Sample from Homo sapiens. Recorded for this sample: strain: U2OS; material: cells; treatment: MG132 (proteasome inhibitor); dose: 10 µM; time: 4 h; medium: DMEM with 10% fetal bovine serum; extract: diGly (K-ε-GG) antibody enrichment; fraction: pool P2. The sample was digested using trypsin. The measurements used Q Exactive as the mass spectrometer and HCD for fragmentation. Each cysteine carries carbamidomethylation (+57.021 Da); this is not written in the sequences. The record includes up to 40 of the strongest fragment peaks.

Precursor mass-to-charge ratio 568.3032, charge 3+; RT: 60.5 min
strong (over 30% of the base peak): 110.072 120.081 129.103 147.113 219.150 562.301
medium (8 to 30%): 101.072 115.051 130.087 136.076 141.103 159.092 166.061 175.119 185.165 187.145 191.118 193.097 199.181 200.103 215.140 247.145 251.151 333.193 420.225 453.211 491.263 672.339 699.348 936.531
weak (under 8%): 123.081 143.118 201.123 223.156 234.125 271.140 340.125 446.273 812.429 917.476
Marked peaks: 147.113 y1 +K, 333.193 y2 +W, 420.225 y3 +S, 491.263 y4 +A, 562.301 y5 +A, 672.339 y11^2, 247.145 b2 +FV, 699.348 b6, 812.429 b7 +L, 129.103 y1-H2O, 130.087 y1-NH3, 219.150 a2, 201.123 LS internal, 223.156 IH-CO internal, 251.151 IH internal, 340.125 HSD internal, 453.211 IHSD internal, 110.072 immonium H, 120.081 immonium F, 159.092 immonium W
Match: FVIHSDLSK[GG]AASWK
Chance of being right: 99%
Modifications: a diglycine remnant of ubiquitin on K9 | Elemental formula: C78H119N21O22 | Error: +2.3 ppm | Matched intensity: 70% | Bonds covered: 9 of 13 | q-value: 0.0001 | Source protein: Gamma-tubulin complex component 5 (TUBGCP5, Q96RT8) | Location: 72-85 | Measured neutral mass: 1701.888 Da